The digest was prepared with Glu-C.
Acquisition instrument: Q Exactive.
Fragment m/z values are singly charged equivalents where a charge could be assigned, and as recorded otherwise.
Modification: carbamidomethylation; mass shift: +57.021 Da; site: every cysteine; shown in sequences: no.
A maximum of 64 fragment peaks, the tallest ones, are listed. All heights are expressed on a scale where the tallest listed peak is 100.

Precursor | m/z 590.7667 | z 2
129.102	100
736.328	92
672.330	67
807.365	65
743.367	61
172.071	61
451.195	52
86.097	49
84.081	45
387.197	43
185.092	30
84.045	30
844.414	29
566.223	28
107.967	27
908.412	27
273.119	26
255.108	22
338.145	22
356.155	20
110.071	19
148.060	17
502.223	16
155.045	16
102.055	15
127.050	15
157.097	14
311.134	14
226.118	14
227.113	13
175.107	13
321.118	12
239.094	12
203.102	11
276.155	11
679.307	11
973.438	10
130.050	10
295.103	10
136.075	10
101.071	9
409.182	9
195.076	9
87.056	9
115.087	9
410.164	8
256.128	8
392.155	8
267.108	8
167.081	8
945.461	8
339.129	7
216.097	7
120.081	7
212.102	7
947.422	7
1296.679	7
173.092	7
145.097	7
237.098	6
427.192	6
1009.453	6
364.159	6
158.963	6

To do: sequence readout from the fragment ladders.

The 2+ precursor at m/z 590.7667 corresponds to a neutral mass of 1179.519 Da.

From a start of water plus a proton (19.018), the y ions read from the C-terminal end:
y1 148.060: +129.042 = E
y3 451.195: +303.135 = a gap that may be M(+15.99) + R (this step gives no order)
y4 566.223: +115.028 = D
y5 679.307: +113.084 = L/I
y6 736.328: +57.021 = G
y7 807.365: +71.037 = A
y8 908.412: +101.047 = T
y9 1009.453: +101.041 = T
MH+ - last y ion: 171.07 = a gap that may be G + N (this step gives no order)

Start at 1.007 (a proton) and follow the b series from the N-terminus:
b2 172.071: +171.064 = a gap that may be G + N (this step gives no order)
b3 273.119: +101.048 = T
b 502.223: +229.104 = a gap that may be Q + T (this step gives no order)

These singly charged ions give only part of the sequence: {171.064}TTAGLD{303.135}E. Mass does not tell L from I, so L stands for either.

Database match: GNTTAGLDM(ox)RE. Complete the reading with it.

- GN: calculated 171.064, observed 171.064
- M(ox)R: calculated 303.137, observed 303.135
Calculated mass 1179.519 Da; observed 1179.519 Da.

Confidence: 0.99
Annotated peaks: y6 736.328, y6-64 672.330, y7 807.365, y7-64 743.367, b2 172.071, y3 451.195, imm(L/I) 86.097, y3-64 387.197, imm(E-18) 84.045, y8-64 844.414, y4 566.223, y8 908.412, b3 273.119, b3-18 255.108, b4-18 356.155, y1 148.060, b6 502.223, b2-17 155.045, imm(E) 102.055, y5 679.307, y1-18 130.050, imm(N) 87.056, y9-64 945.461, b5-18 427.192, y9 1009.453